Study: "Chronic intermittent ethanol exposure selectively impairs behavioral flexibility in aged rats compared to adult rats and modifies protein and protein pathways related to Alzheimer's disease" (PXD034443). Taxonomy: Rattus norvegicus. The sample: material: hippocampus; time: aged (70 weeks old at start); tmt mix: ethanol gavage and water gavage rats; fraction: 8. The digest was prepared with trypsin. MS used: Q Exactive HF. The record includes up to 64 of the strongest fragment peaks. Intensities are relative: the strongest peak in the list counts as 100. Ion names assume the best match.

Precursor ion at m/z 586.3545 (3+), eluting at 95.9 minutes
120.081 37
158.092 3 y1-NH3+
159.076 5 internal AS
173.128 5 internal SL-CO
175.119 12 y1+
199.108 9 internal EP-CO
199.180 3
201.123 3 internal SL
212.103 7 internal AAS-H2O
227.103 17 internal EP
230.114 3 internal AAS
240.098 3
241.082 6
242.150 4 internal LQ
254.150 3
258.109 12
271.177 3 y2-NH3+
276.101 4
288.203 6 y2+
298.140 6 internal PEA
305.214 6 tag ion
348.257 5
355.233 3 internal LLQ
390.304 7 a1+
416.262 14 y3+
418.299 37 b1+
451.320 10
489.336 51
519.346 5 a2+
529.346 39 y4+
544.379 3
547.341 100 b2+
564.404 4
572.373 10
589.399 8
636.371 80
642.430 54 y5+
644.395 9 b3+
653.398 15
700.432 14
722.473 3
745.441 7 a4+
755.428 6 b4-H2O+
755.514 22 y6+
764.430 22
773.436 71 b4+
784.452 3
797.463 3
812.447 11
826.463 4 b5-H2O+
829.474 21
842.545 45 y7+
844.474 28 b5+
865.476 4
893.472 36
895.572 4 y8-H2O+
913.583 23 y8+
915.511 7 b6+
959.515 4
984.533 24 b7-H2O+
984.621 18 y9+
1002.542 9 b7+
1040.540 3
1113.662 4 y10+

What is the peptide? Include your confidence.
[TMTpro]-LEPEAASLLLQLR
Confidence in the match: almost certain